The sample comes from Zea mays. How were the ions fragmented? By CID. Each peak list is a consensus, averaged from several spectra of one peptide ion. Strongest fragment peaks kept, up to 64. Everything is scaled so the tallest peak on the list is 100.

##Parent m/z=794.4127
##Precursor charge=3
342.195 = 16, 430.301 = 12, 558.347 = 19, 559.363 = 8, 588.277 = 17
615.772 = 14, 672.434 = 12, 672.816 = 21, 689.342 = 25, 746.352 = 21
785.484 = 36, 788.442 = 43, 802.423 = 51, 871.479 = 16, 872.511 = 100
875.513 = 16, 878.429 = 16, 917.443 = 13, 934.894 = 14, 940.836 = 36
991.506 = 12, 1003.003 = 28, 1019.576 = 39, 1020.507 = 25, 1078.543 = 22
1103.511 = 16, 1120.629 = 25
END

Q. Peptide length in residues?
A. Its length is 22 residues.

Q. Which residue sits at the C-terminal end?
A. Lysine (K)

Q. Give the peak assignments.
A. y4+ = 430.301; y5+ +Q = 558.347; y7+ +NL = 785.484; y8+ +S = 872.511; y9+ +F = 1019.576; y10+ +T = 1120.629; y19++ = 1020.507; b3+ +ILD = 342.195; b6+ +PSY = 689.342; b7+ +L = 802.423; b8+ +D = 917.443; b10+ +GE = 1103.511

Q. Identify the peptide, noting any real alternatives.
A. ILDPSYLDGEASTFSNLQGILK
ID confidence: firm, 99%

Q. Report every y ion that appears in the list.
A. y4, y5, y7, y8, y9, y10 and y19.

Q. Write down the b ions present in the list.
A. b3, b6, b7, b8 and b10.